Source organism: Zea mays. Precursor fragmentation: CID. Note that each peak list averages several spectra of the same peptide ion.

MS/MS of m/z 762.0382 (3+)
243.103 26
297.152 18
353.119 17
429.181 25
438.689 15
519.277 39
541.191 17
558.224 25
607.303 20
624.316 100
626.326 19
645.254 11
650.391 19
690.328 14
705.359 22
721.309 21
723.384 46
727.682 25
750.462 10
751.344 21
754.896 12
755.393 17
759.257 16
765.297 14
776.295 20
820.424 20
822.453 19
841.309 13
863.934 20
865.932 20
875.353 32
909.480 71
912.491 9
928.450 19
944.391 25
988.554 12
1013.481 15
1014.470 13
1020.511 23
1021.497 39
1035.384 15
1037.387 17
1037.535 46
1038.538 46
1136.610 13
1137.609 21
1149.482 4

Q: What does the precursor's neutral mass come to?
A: The neutral mass is 2283.093 Da, from (m/z − 1.00728) × 3.

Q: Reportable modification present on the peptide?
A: Yes: carbamidomethylation on C8.

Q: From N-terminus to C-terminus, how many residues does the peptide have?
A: It contains 19 residues.

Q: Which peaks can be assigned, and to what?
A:
624.316  y5
723.384  y6 +V
822.453  y7 +V
909.480  y8 +S
1037.535  y9 +Q
519.277  y9++
1136.610  y10 +V
705.359  y12++ +C[Carbamidomethyl]L
754.896  y13++ +V
820.424  y14++ +M
863.934  y15++ +S
928.450  y16++ +E
1021.497  y17++ +W
243.103  b2 +NQ
429.181  b3 +W
558.224  b4 +E
645.254  b5 +S
776.295  b6 +M
875.353  b7 +V
1035.384  b8 +C[Carbamidomethyl]
607.303  y5-NH3
1020.511  y9-NH3
541.191  b4-NH3
759.257  b6-NH3
755.393  y13++ isotope
1038.538  y9 isotope

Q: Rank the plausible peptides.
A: NQWESMVC[Carbamidomethyl]LVQSVVPWGHK (0.99)

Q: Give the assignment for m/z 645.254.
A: That's b5 at m/z 645.254, in other words the first 5 residues (NQWES), charge 1+.